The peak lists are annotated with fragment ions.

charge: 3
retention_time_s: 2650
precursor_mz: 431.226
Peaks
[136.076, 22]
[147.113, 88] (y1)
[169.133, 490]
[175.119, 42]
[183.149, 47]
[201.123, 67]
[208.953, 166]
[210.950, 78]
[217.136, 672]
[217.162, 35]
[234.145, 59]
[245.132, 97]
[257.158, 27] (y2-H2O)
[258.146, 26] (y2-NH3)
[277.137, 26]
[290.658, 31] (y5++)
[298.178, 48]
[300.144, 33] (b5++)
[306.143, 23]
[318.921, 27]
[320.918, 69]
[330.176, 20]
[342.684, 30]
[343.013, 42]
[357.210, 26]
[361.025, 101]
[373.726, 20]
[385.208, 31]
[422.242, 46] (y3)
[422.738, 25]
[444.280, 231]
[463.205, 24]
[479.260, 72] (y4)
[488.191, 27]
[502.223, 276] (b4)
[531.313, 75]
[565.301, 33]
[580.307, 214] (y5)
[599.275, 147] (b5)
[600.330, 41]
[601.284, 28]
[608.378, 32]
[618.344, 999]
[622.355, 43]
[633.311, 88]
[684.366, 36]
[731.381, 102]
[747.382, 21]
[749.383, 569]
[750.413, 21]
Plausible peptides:
* DRTEPITGFQK (almost certain)
Modifications: none | Calculated mass: 1290.6568 Da | Share of listed intensity explained: 17% | Cleavages seen: 6 of 10 | Neutral mass: 1290.656 Da | Order taken from the database: D1-E4, F9-Q10
Further peaks fit a co-eluting peptide: IMSSPLSK/2 at m/z 431.74, with y2 (234.145); b2 (245.132); y4 (444.280); y5 (531.313); y6 (618.344); y7 (749.383)

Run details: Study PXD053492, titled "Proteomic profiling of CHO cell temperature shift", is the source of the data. The sample was prepared from Cricetulus griseus. The sample: strain: CHO-K1 (monoclonal antibody producing); material: cells; medium: SFM-II; treatment: temperature shift to 31 °C. Protein digestion was performed with trypsin. MS2 spectra: HCD, acquired on Orbitrap Eclipse.